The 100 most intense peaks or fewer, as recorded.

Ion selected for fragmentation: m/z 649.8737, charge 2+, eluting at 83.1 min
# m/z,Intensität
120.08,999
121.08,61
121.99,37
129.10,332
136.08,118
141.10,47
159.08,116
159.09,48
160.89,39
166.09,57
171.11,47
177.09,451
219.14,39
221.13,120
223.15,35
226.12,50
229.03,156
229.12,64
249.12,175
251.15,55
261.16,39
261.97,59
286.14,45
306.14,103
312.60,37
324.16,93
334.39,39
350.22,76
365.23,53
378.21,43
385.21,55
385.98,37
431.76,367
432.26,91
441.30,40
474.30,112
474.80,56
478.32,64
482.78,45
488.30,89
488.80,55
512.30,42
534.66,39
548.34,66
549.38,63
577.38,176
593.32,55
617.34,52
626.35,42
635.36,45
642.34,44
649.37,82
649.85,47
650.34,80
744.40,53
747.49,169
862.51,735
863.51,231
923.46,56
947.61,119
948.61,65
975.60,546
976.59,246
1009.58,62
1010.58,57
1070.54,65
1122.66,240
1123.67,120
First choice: KVHLVGIDIFTG
Chance of being right: 0.99
Mods: none; Error: -5.1 ppm; Matched intensity: 65%; Precursor neutral mass: 1297.733 Da; Residues the ladder does not order: K1-H3, G6-I7, T11-G12
Peak assignments: 120.08 -> imm. F, 121.08 -> imm. F M+1, 159.08 -> y2-H2O, 171.11 -> internal GI, 177.09 -> y2, 221.13 -> internal FT-CO, 223.15 -> internal HL-CO, 229.12 -> internal ID, 249.12 -> internal FT, 251.15 -> internal HL, 286.14 -> internal GID, 306.14 -> y3-H2O, 324.16 -> y3, 350.22 -> internal VHL, 365.23 -> b3, 385.21 -> internal VGID, 431.76 -> b8^2+, 432.26 -> b8^2+ M+1, 478.32 -> b4, 488.30 -> b9^2+, 488.80 -> b9^2+ M+1, 549.38 -> a5, 577.38 -> b5, 747.49 -> b7, 862.51 -> b8, 947.61 -> a9, 948.61 -> a9 M+1, 975.60 -> b9, 1122.66 -> b10

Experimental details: Sample origin: Homo sapiens. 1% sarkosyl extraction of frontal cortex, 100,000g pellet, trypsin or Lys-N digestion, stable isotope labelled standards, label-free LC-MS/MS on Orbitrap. Sample conditions: material: frontal cortex; clinical group: Alzheimer's disease. The sample was digested using Lys-N. Measured on Orbitrap Eclipse (HCD).